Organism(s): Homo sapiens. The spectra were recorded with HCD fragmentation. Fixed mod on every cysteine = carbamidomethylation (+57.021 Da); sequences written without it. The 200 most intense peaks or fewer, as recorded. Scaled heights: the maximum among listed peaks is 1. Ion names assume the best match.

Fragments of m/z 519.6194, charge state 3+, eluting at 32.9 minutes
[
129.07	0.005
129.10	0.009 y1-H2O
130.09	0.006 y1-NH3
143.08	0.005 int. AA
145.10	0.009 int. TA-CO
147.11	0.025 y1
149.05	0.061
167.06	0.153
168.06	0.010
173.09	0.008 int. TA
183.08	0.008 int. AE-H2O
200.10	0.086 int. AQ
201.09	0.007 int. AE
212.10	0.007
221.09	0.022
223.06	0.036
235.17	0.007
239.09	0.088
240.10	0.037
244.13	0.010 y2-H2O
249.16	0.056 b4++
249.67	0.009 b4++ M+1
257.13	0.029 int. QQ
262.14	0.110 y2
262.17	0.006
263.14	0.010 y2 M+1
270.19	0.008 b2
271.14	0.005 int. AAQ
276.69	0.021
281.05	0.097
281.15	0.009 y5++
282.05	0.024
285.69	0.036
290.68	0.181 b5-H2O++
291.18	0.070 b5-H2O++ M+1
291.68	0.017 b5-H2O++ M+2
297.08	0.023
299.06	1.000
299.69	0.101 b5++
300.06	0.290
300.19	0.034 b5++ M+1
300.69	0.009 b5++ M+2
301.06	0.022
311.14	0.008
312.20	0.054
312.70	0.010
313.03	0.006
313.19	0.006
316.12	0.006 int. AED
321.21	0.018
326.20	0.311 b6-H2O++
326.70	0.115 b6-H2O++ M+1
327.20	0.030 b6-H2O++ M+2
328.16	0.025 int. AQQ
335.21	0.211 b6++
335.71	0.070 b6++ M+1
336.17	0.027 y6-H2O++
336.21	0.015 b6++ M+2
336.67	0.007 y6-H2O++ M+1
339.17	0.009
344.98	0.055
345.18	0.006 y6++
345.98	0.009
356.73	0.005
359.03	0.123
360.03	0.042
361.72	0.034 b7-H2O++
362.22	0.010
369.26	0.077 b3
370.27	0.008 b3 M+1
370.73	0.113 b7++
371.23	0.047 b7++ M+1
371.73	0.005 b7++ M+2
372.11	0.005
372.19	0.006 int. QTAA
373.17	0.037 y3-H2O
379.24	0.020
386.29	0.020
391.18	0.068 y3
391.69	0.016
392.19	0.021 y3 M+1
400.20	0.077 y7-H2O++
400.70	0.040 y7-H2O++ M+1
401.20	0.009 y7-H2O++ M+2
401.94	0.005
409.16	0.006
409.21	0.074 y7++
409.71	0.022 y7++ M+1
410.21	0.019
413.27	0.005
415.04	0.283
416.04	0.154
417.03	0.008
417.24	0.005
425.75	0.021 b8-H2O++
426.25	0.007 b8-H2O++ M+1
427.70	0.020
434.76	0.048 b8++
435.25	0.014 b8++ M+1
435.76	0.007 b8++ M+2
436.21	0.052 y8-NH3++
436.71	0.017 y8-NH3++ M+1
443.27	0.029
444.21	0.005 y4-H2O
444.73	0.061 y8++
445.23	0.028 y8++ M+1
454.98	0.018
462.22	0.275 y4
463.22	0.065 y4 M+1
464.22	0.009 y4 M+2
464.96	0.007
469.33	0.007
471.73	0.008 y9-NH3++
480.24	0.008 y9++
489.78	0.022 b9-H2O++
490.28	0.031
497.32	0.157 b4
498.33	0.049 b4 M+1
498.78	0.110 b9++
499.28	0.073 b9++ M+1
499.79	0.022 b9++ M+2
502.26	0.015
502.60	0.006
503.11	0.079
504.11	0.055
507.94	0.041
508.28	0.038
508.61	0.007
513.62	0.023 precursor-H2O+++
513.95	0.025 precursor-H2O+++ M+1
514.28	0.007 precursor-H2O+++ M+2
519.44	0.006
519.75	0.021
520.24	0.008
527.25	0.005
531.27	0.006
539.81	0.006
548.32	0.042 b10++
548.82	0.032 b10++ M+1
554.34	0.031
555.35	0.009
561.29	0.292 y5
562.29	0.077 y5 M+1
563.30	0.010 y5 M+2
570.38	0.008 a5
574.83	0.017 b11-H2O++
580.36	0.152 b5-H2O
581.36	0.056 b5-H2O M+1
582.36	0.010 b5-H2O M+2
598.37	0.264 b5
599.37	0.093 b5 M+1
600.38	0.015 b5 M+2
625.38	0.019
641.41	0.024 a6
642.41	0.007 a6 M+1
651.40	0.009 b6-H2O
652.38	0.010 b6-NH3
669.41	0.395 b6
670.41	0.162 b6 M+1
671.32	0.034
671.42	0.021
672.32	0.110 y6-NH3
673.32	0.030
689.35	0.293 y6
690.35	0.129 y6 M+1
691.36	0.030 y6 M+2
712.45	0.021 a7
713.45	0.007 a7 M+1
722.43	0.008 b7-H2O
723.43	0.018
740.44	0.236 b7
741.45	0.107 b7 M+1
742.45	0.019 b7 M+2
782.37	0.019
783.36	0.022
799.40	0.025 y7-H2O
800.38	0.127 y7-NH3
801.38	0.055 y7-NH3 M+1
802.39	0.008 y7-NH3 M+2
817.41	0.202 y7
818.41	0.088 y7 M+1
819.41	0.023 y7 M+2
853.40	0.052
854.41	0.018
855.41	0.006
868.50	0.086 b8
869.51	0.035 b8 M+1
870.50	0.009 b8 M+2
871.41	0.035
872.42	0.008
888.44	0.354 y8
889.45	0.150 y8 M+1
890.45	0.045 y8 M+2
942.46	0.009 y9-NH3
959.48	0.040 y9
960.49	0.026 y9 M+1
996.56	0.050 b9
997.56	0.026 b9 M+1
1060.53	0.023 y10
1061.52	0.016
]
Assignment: RLVQTAAQQVAEDK 0.99
Error: +2.9 ppm | Bonds covered: 12 of 13 | Measured neutral mass: 1555.836 Da | Stretches of unproven order: R1-L2